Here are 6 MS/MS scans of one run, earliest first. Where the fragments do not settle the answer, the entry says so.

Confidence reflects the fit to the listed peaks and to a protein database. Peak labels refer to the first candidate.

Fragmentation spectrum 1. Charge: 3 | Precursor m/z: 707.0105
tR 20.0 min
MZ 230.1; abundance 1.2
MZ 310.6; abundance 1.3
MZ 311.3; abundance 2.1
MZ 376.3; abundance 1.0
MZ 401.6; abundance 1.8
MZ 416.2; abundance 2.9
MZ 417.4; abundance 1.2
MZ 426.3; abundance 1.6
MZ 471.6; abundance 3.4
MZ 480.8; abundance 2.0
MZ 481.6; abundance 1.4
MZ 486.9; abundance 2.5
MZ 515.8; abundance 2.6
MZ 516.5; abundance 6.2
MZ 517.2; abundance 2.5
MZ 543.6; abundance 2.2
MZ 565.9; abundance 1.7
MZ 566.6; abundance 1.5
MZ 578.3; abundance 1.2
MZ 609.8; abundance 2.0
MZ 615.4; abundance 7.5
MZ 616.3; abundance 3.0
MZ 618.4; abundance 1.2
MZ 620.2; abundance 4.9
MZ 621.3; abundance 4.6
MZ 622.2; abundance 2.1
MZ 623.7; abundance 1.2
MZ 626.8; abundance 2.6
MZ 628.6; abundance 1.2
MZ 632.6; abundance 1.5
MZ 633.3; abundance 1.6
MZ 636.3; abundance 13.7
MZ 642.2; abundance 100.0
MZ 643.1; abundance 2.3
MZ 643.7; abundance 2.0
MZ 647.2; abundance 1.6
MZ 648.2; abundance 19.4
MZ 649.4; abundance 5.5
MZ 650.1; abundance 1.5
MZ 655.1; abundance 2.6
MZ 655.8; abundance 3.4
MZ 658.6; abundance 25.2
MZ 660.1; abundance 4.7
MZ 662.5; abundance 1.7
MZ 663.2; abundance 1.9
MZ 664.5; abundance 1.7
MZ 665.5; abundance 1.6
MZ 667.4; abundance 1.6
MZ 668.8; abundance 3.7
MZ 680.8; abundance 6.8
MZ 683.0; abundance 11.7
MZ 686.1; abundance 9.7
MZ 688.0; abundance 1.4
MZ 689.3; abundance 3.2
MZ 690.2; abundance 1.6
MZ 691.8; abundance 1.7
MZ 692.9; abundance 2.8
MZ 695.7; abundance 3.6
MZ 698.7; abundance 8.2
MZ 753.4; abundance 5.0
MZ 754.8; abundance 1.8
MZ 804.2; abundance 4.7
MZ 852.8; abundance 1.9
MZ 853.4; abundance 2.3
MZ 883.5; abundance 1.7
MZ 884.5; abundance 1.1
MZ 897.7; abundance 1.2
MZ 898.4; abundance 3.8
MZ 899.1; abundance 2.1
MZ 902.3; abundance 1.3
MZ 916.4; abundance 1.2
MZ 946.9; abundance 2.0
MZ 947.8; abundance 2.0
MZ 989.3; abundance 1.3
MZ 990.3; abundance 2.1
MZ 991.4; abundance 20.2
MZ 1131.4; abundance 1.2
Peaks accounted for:
620.2 y5
516.5 b8^2
660.1 b11^2
Peptide call: (+229.16)-LSM(+15.99)PQSAAVSTT(+79.97)PPHNR - likely, 70% or (+229.16)-LSM(+15.99)PQSAAVST(+79.97)TPPHNR - unlikely, 15% or (+229.16)-LSM(+15.99)PQSAAVS(+79.97)TTPPHNR - unlikely, 5%
Protein: Ral GTPase-activating protein subunit beta (RALGAPB, Q86X10)

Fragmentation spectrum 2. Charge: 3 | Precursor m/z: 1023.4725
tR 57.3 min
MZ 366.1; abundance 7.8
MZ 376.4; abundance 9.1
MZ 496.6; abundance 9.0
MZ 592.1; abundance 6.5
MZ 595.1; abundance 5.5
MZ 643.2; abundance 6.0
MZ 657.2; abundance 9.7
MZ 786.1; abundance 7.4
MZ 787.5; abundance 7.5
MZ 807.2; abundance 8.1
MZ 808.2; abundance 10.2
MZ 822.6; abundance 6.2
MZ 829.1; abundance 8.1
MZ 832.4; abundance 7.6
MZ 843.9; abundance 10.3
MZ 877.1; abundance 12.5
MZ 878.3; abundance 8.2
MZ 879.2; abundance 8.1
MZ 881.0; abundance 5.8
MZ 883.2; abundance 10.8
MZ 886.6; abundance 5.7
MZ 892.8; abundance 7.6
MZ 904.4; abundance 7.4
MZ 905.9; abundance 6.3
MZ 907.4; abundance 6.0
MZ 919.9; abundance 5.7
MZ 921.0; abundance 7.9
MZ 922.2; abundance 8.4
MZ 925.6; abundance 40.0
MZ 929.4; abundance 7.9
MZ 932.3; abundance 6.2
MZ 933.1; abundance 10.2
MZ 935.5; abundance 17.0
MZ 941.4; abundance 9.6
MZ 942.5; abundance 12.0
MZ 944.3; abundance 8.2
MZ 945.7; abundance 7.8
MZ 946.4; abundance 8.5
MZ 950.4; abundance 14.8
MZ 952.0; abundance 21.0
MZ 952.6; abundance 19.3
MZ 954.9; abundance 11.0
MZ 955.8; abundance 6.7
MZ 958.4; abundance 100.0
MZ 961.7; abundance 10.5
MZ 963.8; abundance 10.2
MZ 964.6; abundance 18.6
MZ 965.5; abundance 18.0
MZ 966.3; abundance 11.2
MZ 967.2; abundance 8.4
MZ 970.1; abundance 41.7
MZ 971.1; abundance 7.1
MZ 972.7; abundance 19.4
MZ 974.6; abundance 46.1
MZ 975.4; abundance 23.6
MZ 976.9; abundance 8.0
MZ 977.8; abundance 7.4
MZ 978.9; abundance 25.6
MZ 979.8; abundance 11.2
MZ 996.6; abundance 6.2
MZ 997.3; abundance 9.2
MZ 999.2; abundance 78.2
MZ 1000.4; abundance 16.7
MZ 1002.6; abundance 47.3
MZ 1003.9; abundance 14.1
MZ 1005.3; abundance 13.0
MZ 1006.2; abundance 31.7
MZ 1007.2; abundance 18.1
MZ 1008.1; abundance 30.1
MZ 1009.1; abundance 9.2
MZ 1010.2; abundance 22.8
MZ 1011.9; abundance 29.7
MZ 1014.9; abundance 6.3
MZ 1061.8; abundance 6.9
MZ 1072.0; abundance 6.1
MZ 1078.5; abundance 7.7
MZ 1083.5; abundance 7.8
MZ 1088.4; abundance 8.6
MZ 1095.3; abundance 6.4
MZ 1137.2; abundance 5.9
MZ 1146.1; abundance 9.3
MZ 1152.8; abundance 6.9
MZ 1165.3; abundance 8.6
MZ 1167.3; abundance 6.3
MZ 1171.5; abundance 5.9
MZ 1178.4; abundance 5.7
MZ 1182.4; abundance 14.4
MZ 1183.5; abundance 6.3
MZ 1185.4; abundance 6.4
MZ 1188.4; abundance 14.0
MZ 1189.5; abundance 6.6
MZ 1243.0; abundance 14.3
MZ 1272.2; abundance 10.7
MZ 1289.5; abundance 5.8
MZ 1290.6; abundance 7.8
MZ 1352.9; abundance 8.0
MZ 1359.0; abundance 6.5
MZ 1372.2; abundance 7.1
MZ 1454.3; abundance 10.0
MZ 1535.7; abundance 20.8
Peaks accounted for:
376.4 y1
807.2 y5
1008.1 y7
1182.4 y9
832.4 b6
1002.6 b8
1188.4 b9
1289.5 b10
843.9 b13^2
944.3 b15^2
904.4 y6-17
1078.5 y8-17
1171.5 b9-17
974.6 a8
1009.1 y7+i
1189.5 b9+i
Peptide call: (+229.16)-TTSGQQGIWTS(+79.97)TESLSSSNSDDNK(+229.16) - possible, 45% or (+229.16)-TTSGQQGIWTST(+79.97)ESLSSSNSDDNK(+229.16) - unlikely, 20% or (+229.16)-TTSGQQGIWTSTES(+79.97)LSSSNSDDNK(+229.16) - unlikely, 10% or (+229.16)-TTSGQQGIWT(+79.97)STESLSSSNSDDNK(+229.16) - unlikely, 10%
Protein: KN motif and ankyrin repeat domain-containing protein 1 (KANK1, Q14678)

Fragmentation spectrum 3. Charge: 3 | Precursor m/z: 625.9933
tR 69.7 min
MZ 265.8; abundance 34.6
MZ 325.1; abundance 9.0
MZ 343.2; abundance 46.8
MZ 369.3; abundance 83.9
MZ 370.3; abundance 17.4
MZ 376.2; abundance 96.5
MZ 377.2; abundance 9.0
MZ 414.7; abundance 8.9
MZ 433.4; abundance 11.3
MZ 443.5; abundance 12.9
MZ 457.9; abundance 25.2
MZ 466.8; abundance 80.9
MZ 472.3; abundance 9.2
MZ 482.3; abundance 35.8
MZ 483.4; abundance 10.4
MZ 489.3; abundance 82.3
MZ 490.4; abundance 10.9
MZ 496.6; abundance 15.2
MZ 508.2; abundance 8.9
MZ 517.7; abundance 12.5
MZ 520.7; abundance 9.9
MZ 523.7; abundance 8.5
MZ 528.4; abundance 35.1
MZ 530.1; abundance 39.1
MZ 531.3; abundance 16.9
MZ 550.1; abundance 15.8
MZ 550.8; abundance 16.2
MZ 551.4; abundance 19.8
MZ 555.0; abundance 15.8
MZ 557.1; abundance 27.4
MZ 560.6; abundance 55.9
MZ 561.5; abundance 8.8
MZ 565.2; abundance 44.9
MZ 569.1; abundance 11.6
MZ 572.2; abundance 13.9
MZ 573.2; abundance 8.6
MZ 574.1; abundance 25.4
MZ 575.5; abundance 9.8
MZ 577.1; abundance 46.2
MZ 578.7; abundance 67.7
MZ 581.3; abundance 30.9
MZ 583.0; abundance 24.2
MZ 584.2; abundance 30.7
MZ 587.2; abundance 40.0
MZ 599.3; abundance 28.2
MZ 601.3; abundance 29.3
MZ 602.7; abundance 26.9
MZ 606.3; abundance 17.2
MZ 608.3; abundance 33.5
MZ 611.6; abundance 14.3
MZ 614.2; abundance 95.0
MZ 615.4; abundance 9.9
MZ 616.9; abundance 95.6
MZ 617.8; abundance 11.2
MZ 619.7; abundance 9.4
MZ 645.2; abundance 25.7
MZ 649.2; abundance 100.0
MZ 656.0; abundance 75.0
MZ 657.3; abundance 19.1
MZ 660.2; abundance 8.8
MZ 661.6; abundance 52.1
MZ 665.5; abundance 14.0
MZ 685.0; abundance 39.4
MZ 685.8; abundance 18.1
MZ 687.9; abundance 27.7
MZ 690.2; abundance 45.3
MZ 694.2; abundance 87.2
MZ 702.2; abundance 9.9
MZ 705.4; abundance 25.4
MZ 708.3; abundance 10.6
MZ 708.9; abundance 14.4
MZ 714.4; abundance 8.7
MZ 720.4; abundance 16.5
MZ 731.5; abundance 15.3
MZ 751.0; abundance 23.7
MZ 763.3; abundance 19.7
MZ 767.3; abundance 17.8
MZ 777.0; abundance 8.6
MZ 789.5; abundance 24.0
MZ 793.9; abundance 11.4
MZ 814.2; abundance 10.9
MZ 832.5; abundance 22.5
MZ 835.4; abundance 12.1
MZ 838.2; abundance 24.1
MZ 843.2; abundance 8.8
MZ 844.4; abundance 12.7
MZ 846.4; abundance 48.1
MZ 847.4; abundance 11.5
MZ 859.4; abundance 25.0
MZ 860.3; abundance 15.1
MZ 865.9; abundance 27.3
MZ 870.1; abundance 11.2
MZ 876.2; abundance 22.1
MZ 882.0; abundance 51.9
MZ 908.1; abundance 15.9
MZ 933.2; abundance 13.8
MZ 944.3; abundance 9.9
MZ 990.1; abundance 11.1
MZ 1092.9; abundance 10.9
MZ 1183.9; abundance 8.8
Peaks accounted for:
376.2 y1
489.3 y2
649.2 y3
720.4 y4
835.4 y5
466.8 y6^2
557.1 y7^2
767.3 y11^2
343.2 b1
763.3 b5
944.3 b6
578.7 b8^2
614.2 b9^2
694.2 b10^2
751.0 b11^2
565.2 b9-98^2
645.2 b10-98^2
472.3 b7-98^2 or y2-17
377.2 y1+i
490.4 y2+i
Peptide call: (+229.16)-LPPPET(+79.97)PDAC(+57.02)LK(+229.16) - confident, 99%
Elemental formula: C75[13C]8H137N16[15N]2O26PS
Precursor mass error: -2.0 ppm
Protein: Retinoic acid-induced protein 1 (RAI1, Q7Z5J4)

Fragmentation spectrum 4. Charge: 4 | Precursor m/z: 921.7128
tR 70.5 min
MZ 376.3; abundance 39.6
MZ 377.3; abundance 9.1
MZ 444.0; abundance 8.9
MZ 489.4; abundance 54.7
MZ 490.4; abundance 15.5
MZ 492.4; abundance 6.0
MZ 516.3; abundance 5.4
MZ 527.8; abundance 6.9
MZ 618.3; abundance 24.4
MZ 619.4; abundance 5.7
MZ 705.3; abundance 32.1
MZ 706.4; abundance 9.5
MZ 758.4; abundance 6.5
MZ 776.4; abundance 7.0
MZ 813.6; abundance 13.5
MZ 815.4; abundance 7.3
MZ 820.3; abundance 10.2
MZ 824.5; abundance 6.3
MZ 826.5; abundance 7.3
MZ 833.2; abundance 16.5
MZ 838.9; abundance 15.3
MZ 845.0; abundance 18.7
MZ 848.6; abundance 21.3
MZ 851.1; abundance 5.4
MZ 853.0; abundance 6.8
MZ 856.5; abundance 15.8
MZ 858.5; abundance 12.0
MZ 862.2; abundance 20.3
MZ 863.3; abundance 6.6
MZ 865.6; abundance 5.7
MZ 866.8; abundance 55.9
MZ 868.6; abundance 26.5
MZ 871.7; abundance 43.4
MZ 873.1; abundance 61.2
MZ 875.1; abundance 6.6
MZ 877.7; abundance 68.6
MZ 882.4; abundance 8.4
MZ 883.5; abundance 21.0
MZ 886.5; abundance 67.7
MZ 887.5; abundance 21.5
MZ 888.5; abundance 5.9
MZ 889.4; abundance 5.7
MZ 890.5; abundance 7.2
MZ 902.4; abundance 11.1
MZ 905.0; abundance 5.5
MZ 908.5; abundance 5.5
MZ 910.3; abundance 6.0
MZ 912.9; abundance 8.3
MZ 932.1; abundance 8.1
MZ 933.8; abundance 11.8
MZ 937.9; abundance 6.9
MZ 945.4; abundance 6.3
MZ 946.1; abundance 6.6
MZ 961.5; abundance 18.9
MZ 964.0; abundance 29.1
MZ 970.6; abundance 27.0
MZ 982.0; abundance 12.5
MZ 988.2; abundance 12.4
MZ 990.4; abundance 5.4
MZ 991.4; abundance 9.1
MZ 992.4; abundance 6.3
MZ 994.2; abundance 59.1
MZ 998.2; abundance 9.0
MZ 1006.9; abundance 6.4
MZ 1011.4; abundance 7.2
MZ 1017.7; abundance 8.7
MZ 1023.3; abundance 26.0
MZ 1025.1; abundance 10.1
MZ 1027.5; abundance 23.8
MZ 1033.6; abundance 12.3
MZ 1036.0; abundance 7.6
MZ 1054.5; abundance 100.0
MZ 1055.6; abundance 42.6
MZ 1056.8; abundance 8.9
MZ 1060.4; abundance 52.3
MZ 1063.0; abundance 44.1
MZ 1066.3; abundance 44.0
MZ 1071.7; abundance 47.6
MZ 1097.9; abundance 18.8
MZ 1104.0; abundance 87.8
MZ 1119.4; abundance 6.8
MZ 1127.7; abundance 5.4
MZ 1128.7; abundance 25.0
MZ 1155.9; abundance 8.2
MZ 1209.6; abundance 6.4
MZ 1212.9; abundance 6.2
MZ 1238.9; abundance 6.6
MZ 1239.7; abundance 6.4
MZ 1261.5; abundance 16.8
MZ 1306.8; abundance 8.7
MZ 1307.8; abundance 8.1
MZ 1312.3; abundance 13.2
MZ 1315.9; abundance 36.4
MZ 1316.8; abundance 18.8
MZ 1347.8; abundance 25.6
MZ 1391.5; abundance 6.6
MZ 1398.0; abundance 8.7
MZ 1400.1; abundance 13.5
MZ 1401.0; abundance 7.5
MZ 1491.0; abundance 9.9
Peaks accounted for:
376.3 y1
489.4 y2
618.3 y3
705.3 y4
776.4 y5
890.5 y7
991.4 y8
1238.9 y23^2
1315.9 y25^2
877.7 y25^3
1400.1 y27^2
933.8 y27^3
516.3 b3
886.5 b7
1054.5 b9
1027.5 b19^2
1261.5 b24^2
1398.0 b27^2
871.7 b17-98^2
858.5 a7
377.3 y1+i
490.4 y2+i
619.4 y3+i
706.4 y4+i
887.5 b7+i
992.4 y8+i
1055.6 b9+i
Peptide call: (+229.16)-TGQLEGAPAPGPAAS(+79.97)PQTLDHSGATATGGASELK(+229.16) - confident, 98%
Elemental formula: C148[13C]8H254N41[15N]2O57P
Precursor mass error: -0.7 ppm
Protein: Hepatocyte nuclear factor 3-alpha (FOXA1, P55317)

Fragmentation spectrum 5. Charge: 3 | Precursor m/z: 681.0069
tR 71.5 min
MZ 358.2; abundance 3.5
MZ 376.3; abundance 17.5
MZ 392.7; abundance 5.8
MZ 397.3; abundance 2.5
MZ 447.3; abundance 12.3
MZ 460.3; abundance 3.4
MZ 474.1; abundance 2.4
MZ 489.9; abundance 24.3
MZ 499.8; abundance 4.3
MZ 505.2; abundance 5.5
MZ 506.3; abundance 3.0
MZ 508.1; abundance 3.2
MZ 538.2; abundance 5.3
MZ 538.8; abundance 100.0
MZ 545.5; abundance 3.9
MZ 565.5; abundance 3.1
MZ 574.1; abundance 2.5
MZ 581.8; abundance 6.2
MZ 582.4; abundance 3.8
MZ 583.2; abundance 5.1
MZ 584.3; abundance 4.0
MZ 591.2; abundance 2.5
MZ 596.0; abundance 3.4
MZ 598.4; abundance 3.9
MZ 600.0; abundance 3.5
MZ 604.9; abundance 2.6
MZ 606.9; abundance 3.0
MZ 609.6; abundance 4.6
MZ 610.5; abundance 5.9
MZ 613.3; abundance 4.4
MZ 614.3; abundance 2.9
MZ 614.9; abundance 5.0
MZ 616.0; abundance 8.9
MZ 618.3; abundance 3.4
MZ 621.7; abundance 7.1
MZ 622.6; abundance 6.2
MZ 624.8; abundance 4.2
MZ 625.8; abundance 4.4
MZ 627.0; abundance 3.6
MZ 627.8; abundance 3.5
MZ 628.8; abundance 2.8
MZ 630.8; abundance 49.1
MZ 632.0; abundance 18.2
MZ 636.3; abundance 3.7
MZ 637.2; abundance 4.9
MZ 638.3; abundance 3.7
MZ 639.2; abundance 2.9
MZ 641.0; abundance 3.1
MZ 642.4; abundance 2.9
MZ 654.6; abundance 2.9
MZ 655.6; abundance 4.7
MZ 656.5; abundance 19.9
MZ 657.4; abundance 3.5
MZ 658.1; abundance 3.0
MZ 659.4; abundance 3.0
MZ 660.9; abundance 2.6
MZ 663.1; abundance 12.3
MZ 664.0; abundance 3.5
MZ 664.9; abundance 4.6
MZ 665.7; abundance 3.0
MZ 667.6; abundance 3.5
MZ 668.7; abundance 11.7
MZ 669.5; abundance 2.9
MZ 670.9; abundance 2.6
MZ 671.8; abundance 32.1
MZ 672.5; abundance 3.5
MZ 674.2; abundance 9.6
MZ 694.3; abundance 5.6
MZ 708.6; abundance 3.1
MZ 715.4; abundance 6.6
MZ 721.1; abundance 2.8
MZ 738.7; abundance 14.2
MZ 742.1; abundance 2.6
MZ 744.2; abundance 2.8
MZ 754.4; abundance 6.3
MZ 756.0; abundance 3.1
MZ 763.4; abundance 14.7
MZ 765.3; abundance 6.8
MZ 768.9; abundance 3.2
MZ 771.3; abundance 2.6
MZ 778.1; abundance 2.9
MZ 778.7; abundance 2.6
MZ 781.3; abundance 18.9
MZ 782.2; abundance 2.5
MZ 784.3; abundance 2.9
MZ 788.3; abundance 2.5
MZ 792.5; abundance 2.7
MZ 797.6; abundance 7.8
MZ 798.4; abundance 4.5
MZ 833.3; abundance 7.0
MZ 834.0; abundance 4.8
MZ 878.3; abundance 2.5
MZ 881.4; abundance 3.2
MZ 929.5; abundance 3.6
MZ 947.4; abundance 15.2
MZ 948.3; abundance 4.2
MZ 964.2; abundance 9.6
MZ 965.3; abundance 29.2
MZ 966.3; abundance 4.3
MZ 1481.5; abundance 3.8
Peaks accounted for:
376.3 y1
505.2 y2
618.3 y3
715.4 y4
538.8 y7^2
630.8 y9^2
674.2 y10^2
694.3 b4
781.3 b5
878.3 b6
965.3 b7
489.9 y7-98^2
763.4 b5-18
947.4 b7-18
663.1 b11-98^2
782.2 b5+i
948.3 b7-18+i
966.3 b7+i
Peptide call: (+229.16)-S(+79.97)PSLSPSPPS(+79.97)PLEK(+229.16) - likely, 65% or (+229.16)-SPS(+79.97)LSPSPPS(+79.97)PLEK(+229.16) - unlikely, 30%
Protein: Microtubule-associated protein 1B (MAP1B, P46821)

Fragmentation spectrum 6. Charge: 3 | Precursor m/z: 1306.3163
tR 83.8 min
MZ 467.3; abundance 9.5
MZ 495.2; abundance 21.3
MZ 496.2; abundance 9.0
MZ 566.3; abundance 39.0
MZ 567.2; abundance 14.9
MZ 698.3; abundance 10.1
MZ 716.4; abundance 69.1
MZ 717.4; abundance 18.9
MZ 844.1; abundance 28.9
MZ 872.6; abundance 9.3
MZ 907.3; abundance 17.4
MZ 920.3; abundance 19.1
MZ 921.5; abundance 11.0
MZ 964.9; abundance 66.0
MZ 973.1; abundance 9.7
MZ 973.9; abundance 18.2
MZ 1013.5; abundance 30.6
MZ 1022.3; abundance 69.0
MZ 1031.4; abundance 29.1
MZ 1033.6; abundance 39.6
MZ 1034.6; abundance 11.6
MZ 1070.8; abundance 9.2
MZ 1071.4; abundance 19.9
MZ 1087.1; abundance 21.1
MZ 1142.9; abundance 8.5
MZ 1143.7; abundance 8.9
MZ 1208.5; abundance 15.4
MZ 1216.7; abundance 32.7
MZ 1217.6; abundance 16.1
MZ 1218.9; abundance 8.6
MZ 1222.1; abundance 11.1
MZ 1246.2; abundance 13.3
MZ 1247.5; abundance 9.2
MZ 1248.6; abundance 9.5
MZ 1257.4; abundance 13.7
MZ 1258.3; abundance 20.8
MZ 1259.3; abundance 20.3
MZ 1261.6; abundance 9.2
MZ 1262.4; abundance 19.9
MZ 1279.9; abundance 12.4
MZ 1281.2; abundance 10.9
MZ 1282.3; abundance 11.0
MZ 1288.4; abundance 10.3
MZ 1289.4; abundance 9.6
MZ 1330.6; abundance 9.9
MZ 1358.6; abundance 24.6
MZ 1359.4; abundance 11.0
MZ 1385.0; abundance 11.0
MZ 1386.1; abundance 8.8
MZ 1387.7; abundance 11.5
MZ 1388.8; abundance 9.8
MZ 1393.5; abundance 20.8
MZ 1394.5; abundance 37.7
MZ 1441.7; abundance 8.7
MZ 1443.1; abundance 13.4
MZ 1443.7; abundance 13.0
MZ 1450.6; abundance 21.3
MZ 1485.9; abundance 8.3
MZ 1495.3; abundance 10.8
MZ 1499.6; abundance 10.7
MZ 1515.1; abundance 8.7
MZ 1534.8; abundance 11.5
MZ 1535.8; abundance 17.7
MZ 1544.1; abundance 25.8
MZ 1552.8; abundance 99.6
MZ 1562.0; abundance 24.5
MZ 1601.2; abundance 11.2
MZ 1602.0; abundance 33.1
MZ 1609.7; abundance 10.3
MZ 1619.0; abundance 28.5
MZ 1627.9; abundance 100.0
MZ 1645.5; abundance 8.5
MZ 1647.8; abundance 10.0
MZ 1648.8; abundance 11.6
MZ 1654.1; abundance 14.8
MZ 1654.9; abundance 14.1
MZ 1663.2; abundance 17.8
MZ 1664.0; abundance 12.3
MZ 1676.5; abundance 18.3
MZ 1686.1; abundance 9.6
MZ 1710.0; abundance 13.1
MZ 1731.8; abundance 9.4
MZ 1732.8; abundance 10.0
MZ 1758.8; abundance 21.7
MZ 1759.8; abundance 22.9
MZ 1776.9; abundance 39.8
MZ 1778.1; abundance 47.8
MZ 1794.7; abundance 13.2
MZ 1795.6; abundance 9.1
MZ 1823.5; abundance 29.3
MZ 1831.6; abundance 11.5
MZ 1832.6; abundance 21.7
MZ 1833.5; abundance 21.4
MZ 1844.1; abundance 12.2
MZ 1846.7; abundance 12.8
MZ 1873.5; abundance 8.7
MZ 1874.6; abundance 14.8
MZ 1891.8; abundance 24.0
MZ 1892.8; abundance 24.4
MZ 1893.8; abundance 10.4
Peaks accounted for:
716.4 y7
1217.6 y12
1387.7 y14
1647.8 y16
1776.9 y17
1394.5 y24^2
1627.9 y28^2
1676.5 y29^2
495.2 b3
566.3 b4
1033.6 b8
872.6 b13^2
1013.5 b15^2
1544.1 b25^2
1601.2 b26^2
1281.2 y23-98^2
907.3 b14-98^2
964.9 b15-98^2
1022.3 b16-98^2
1216.7 b19-98^2
1645.5 b28-98^2
1778.1 b30-18^2
467.3 a3
844.1 b12^2 or b19^3
1330.6 y23^2 or b22-98^2
1534.8 y15 or b25-18^2
496.2 b3+i
567.2 b4+i
717.4 y7+i
1034.6 b8+i
1388.8 y14+i
1648.8 y16+i
Peptide call: (+229.16)-GAHAPQELPQAK(+229.16)GS(+79.97)DDELFLGGSNQDSVQGLGR - confident, 99%
Elemental formula: C158[13C]8H265N46[15N]2O59P
Precursor mass error: +2.9 ppm
Protein: Hypermethylated in cancer 2 protein (HIC2, Q96JB3)

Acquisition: The sample was prepared from Homo sapiens. The study examines how short (3 h) amino acid withdrawal remodels the phosphoproteome of cytosolic and nuclear fractions of HEK293T cells. Fractionated samples from fed and starved cells were combined by TMT labelling, enriched for phosphopeptides and split into high-pH fractions. Recorded for this sample: strain: HEK293T; material: cells; extract: phosphopeptide enrichment (Fe-NTA); fraction: 5. Digestion: trypsin. MS/MS on Orbitrap Fusion Lumos, fragmentation by CID. Fragment tolerance: 0.5 m/z.